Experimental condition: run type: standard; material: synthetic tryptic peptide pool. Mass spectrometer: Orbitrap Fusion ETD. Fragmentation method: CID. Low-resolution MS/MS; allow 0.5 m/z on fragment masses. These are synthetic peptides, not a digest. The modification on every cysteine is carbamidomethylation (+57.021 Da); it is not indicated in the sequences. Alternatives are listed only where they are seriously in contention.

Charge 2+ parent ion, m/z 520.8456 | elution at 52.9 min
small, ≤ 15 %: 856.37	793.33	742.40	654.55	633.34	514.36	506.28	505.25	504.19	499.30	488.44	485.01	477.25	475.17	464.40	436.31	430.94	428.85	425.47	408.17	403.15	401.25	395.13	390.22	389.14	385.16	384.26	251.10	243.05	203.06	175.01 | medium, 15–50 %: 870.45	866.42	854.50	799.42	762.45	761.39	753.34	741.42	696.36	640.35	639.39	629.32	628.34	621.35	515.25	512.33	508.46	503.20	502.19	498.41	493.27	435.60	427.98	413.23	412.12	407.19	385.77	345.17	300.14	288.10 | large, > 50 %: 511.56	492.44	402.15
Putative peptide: SVLLLLGGLR
Posterior probability: 99%
Precursor mass error: +1.2 ppm
Matched intensity: 43%
Backbone bonds with an ion: 9 of 9
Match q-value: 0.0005
Measured neutral mass: 1039.677 Da
Annotated peaks:
175.01,y(1)
288.10,y(2)
300.14,b(3)
345.17,y(3)
395.13,b(4)-H2O
402.15,y(4)
403.15,y(4)+i
413.23,b(4)
427.98,y(8)²⁺
477.25,y(9)²⁺
511.56,p-H2O²⁺
515.25,y(5)
621.35,b(6)-H2O
628.34,y(6)
639.39,b(6)
640.35,b(6)+i
696.36,b(7)
741.42,y(7)
742.40,y(7)+i
753.34,b(8)
854.50,y(8)
866.42,b(9)